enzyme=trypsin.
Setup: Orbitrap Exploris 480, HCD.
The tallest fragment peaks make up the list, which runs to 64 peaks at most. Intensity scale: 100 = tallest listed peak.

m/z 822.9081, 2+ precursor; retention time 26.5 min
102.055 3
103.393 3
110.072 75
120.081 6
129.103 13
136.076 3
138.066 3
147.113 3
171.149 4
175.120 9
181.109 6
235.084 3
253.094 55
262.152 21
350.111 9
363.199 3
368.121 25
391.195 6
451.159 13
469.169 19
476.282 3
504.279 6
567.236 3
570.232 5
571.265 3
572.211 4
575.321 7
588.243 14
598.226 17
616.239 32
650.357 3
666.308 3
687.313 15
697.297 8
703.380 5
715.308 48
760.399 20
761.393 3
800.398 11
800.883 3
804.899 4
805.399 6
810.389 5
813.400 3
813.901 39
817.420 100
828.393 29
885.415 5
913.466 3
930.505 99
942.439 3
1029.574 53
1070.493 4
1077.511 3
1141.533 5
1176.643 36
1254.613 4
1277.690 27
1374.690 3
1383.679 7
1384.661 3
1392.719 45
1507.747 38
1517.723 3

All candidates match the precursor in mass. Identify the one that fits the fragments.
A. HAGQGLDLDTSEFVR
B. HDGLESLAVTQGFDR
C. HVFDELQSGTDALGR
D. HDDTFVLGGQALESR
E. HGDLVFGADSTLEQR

Answer: D, HDDTFVLGGQALESR. b and y ions with a match: 2 for A, 4 for B, 2 for C, 26 for D and 2 for E.

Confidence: 99%
Annotation: 102.055 [immonium E], 110.072 [immonium H], 120.081 [immonium F], 175.120 [y1], 235.084 [b2-18], 253.094 [b2], 262.152 [y2], 350.111 [b3-18], 368.121 [b3], 391.195 [y3], 451.159 [b4-18], 469.169 [b4], 504.279 [y4], 571.265 [b11^2+], 575.321 [y5], 588.243 [a5], 598.226 [b5-18], 616.239 [b5], 687.313 [a6], 697.297 [b6-18], 703.380 [y6], 715.308 [b6], 760.399 [y7], 800.398 [y8-17], 810.389 [b7-18], 813.901 [parent-18^2+], 817.420 [y8], 828.393 [b7], 885.415 [b8], 930.505 [y9], 942.439 [b9], 1029.574 [y10], 1070.493 [b10], 1141.533 [b11], 1176.643 [y11], 1254.613 [b12], 1277.690 [y12], 1392.719 [y13], 1507.747 [y14]